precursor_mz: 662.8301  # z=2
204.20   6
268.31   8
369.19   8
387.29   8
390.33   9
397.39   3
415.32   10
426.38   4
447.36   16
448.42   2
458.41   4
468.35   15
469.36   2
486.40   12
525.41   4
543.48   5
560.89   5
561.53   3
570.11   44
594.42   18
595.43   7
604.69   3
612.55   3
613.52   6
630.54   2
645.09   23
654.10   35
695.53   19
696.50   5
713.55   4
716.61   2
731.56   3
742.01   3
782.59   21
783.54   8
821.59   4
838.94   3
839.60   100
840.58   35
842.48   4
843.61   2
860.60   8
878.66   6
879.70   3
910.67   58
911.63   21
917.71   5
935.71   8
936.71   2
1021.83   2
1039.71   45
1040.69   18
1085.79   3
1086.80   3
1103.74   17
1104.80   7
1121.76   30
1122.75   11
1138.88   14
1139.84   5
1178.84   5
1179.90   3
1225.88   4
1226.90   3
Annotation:
- 204.20: y2 +GK
- 390.33: y3 +W
- 447.36: y4 +G
- 594.42: y5 +F
- 695.53: y6 +T
- 782.59: y7 +S
- 839.60: y8 +G
- 910.67: y9 +A
- 1039.71: y10 +E
- 1138.88: y11 +V
- 570.11: y11 2+
- 1225.88: y12 +S
- 415.32: b4
- 486.40: b5 +A
- 543.48: b6 +G
- 630.54: b7 +S
- 731.56: b8 +T
- 878.66: b9 +F
- 935.71: b10 +G
- 1121.76: b11 +W
- 1178.84: b12 +G
- 821.59: y8-H2O
- 268.31: b3-H2O
- 397.39: b4-H2O
- 468.35: b5-H2O
- 525.41: b6-H2O
- 612.55: b7-H2O
- 713.55: b8-H2O
- 860.60: b9-H2O
- 917.71: b10-H2O
- 1103.74: b11-H2O
- 387.29: a4
- 458.41: a5
- 654.10: prec-H2O 2+
- 448.42: y4 isotope
- 469.36: b5-H2O isotope
- 595.43: y5 isotope
- 696.50: y6 isotope
- 783.54: y7 isotope
- 840.58: y8 isotope
- 879.70: b9 isotope
- 911.63: y9 isotope
- 936.71: b10 isotope
- 1040.69: y10 isotope
- 1104.80: b11-H2O isotope
- 1122.75: b11 isotope
- 1139.84: y11 isotope
- 1179.90: b12 isotope
- 1226.90: y12 isotope
Top hit: VSVEAGSTFGWGK
P(correct): 0.99
Chemical formula: C60H89N15O19; Precursor error: -0.2 ppm; Explained intensity: 90%; Cleavages seen: 12 of 12; Stretches of unproven order: none

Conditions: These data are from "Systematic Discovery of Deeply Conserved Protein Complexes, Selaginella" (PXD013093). The sample under study is from Selaginella moellendorffii. The proteins were cleaved with trypsin. The mass spectrometer used for acquisition was Orbitrap Fusion Lumos. The fragment scans are low resolution (about ±0.5 m/z).